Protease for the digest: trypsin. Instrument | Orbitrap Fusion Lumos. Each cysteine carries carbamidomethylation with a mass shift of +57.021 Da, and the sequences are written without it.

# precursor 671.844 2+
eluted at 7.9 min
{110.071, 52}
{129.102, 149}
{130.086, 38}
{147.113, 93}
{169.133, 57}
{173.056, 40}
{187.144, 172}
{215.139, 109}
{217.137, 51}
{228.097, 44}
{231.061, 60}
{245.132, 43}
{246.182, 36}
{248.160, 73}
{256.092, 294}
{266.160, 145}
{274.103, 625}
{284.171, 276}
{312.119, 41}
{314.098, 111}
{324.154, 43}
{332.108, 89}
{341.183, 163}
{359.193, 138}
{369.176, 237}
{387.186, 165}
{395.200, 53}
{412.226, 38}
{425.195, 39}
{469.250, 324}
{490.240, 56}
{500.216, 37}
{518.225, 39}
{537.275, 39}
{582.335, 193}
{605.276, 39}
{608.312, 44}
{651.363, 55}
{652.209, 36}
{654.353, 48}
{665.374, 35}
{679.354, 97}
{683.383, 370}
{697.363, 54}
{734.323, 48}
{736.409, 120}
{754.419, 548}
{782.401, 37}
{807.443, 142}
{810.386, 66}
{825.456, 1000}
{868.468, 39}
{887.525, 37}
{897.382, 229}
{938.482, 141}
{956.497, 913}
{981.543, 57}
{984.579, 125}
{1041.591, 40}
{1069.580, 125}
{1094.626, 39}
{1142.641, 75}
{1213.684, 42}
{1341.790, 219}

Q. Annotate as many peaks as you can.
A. 147.113 (y1 +K); 284.171 (y2 +H); 412.226 (y3 +Q); 469.250 (y4 +G); 582.335 (y5 +L); 683.383 (y6 +T); 754.419 (y7 +A); 825.456 (y8 +A); 956.497 (y9 +M); 1069.580 (y10 +L); 173.056 (b2 +GD); 274.103 (b3 +T); 387.186 (b4 +L); 518.225 (b5 +M); 129.102 (y1-H2O); 130.086 (y1-NH3); 266.160 (y2-H2O); 395.200 (y3-NH3); 665.374 (y6-H2O); 736.409 (y7-H2O); 807.443 (y8-H2O); 938.482 (y9-H2O); 256.092 (b3-H2O); 369.176 (b4-H2O); 500.216 (b5-H2O); 359.193 (a4); 187.144 (int. TL-CO); 215.139 (int. TL); 217.137 (int. LM-CO); 245.132 (int. LM); 110.071 (imm H)

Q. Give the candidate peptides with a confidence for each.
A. GDTLMAATLGQHK
Conf.: 0.99